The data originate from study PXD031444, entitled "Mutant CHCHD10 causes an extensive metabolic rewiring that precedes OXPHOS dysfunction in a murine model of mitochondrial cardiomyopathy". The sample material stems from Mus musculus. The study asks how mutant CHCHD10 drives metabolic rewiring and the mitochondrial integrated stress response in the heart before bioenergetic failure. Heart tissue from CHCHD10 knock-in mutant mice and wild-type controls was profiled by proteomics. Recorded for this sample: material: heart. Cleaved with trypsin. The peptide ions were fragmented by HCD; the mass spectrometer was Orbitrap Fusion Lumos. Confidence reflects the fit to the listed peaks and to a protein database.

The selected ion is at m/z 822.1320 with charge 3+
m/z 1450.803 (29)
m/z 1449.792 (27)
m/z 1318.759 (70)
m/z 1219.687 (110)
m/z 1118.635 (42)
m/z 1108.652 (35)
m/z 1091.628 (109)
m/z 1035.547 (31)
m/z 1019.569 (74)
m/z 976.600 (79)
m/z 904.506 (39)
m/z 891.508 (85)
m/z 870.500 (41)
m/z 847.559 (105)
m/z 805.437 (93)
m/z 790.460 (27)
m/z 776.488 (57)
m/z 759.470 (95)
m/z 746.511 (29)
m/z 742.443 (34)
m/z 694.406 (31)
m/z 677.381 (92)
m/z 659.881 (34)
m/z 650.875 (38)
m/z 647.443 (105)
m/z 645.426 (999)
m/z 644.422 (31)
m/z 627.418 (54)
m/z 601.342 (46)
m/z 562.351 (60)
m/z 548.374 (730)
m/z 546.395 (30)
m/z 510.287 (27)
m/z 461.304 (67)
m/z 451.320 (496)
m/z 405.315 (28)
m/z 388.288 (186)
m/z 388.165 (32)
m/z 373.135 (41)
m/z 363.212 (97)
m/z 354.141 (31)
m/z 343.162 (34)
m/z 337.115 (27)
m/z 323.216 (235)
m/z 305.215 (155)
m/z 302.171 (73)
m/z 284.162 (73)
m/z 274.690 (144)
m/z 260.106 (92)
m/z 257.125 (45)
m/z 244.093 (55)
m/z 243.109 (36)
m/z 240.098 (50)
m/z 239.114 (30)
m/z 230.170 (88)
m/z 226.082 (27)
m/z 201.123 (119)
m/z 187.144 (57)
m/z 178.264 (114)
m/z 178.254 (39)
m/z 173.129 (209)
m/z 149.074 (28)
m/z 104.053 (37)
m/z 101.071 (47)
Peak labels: y1+ = 451.32, y2+ = 548.37, y2++ = 274.69, y3+ = 645.43, y3++ = 323.22, y4+ = 759.47, b2+ = 201.12, b3+ = 302.17, b5+ = 847.56, b6+ = 976.60, b7+ = 1091.63, b8+ = 1219.69, b9+ = 1318.76, b9++ = 659.88, b10+ = 1449.79, y3-H2O+ = 627.42, y4-NH3+ = 742.44, y5-NH3+ = 870.50, b3-H2O+ = 284.16, b8-H2O++ = 601.34, b9-H2O++ = 650.88, a2+ = 173.13, internal QN = 243.11, internal DQ = 244.09, internal QQ = 257.13, internal MQ = 260.11, internal DQV = 343.16, internal EDQ = 373.14, internal MQQ = 388.17, internal IK(tmtpro) = 546.40, internal K(tmtpro)E = 562.35, internal TIK(tmtpro) = 647.44, internal K(tmtpro)ED = 677.38, internal VTIK(tmtpro) = 746.51, internal TIK(tmtpro)E = 776.49, internal IK(tmtpro)ED = 790.46, internal K(tmtpro)EDQ = 805.44, immonium Q = 101.07, immonium M = 104.05, intact tag = 305.22, b10+ 13C = 1450.80
Best candidate: TVTIK(tmtpro)EDQVMQQNPPK(tmtpro) 0.99
Mods: a TMTpro tag on K5 and a TMTpro tag on K16
Formula: C95[13C]14H184N24[15N]4O33S
Calculated mass: 2463.3652 Da
Error: +3.6 ppm
Matched intensity: 80%
Species: Mus musculus
Precursor neutral mass: 2463.374 Da